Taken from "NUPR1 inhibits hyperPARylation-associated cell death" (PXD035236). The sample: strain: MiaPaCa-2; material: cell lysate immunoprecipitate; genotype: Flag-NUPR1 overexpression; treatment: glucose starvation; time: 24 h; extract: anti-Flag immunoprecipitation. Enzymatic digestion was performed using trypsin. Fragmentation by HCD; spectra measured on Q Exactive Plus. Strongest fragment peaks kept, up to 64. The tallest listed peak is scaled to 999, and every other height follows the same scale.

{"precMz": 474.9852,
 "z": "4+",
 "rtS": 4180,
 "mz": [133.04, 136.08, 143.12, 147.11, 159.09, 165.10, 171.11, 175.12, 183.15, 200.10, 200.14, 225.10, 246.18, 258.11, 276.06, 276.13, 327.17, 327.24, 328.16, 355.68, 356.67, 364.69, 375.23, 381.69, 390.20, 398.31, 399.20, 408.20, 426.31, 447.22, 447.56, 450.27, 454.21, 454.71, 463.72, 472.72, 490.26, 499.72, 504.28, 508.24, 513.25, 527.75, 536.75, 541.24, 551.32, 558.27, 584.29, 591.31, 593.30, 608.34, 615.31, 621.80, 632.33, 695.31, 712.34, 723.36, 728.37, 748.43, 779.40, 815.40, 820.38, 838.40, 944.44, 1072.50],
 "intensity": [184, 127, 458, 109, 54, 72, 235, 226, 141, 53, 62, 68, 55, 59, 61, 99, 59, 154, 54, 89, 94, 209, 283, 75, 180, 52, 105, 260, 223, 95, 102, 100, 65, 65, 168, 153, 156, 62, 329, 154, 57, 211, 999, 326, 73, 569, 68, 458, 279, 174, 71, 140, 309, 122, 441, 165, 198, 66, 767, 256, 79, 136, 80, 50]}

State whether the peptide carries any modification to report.
Negative.

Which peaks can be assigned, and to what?
536.75 y10²⁺, 558.27 b4, 143.12 int(GL-CO), 591.31 y5, 712.34 b6, 541.24 b4-NH3, 375.23 y3, 593.30 y11²⁺, 408.20 y7²⁺, 815.40 y7, 171.11 int(GL), 175.12 y1, 527.75 y10-H2O²⁺, 364.69 y6²⁺, 728.37 y6, 463.72 y8-H2O²⁺, 490.26 y4, 508.24 y9²⁺, 472.72 y8²⁺, 621.80 y12²⁺, 695.31 b6-NH3, 399.20 y7-H2O²⁺, 447.56 y13³⁺ M+1, 447.22 y13³⁺, 356.67 b6²⁺, 355.68 y6-H2O²⁺, 944.44 y8, 584.29 y11-H2O²⁺, 225.10 int(SH), 258.11 int(GAE), 328.16 b5²⁺, 159.09 immonium W, 1072.50 y10

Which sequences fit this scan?
1) KWENPGLGAESHTDSLR - 99%

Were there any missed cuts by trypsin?
1 skipped, after K1.

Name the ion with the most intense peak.
m/z 536.75 = y10²⁺; the last 10 residues (GAESHTDSLR), charge 2+.

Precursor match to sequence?
m/z (calc) = 474.9854; error = -0.5 ppm.

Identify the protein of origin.
LIM domain and actin-binding protein 1 (LIMA1, Q9UHB6), residues 75 to 91.